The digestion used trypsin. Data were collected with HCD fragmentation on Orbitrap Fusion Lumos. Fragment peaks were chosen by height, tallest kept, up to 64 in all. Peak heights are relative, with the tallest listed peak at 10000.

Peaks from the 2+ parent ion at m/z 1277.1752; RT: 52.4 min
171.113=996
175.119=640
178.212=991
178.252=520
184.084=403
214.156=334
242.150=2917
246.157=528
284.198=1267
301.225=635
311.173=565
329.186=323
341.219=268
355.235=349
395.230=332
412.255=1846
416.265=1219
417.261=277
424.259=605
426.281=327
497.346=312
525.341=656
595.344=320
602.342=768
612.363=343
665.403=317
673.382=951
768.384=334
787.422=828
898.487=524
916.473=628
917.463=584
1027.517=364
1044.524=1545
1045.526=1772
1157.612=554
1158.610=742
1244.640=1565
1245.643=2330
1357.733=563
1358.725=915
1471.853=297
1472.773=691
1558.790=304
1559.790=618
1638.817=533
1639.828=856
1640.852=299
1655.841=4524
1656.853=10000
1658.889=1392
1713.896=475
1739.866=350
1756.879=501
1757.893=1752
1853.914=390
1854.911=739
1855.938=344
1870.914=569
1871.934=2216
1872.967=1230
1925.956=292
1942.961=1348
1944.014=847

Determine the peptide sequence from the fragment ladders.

At charge 2+, a precursor m/z of 1277.1752 gives a neutral mass of 2552.336 Da.

With water plus a proton (19.018) as the starting point, the y ladder from the C-terminus reads:
y1 175.119: +156.101 = R
y2 246.157: +71.038 = A
y4 416.265: +170.108 = a gap that fits A + V, or G + L/I (order open)
y5 602.342: +186.077 = W
y6 673.382: +71.040 = A
y7 787.422: +114.040 = N
y8 916.473: +129.051 = E
y9 1044.524: +128.051 = Q
y10 1157.612: +113.088 = L/I
y11 1244.640: +87.028 = S
y12 1357.733: +113.093 = L/I
y14 1558.790: +201.057 = a gap that fits N + S (order open)
y15 1655.841: +97.051 = P
y16 1756.879: +101.038 = T
y17 1870.914: +114.035 = N
MH+ exceeds the last y ion by 682.43, corresponding to a gap, left open

b ladder from the N-terminus, baseline proton = 1.007:
b2 171.113: +170.106 = a gap that fits A + V, or G + L/I (order open)
b3 284.198: +113.085 = L/I
b4 412.255: +128.057 = Q
b5 525.341: +113.086 = L/I
b(n) 898.487: +373.146 = a gap, left open

From b 525.341, y 1870.914 and the neutral mass: 158.10 = a gap, left open

Partial sequence: {170.106}LQL{158.10}NTP{201.057}LSLQENAW{170.108}AR. Each L may be isoleucine.

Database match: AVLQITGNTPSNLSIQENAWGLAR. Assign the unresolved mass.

170.106 Da is AV, whose residues add up to 170.106.
158.10 Da is TG, whose residues add up to 158.069.
201.057 Da is SN, whose residues add up to 201.075.
170.108 Da is GL, whose residues add up to 170.106.
Peptide mass: 2552.335 Da (calculated).

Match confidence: confident, 99%
Identified fragments: 1655.841 -> y15+ | 242.150 -> internal GLA | 1245.643 -> y11+ M+1 | 412.255 -> b4+ | 1045.526 -> y9+ M+1 | 1244.640 -> y11+ | 1044.524 -> y9+ | 284.198 -> b3+ | 416.265 -> y4+ | 171.113 -> b2+ | 673.382 -> y6+ | 1358.725 -> y12+ M+1 | 1639.828 -> y15-NH3+ M+1 | 787.422 -> y7+ | 602.342 -> y5+ | 1158.610 -> y10+ M+1 | 1854.911 -> y17-NH3+ M+1 | 525.341 -> b5+ | 175.119 -> y1+ | 916.473 -> y8+ | 1870.914 -> y17+ | 1357.733 -> y12+ | 1157.612 -> y10+ | 1638.817 -> y15-NH3+ | 246.157 -> y2+ | 898.487 -> b9+ | 1756.879 -> y16+ | 1853.914 -> y17-NH3+ | 1739.866 -> y16-NH3+ | 355.235 -> internal LQI | 395.230 -> b4-NH3+ | 665.403 -> b7-H2O+ | 497.346 -> a5+ | 1558.790 -> y14+ | 341.219 -> internal VLQ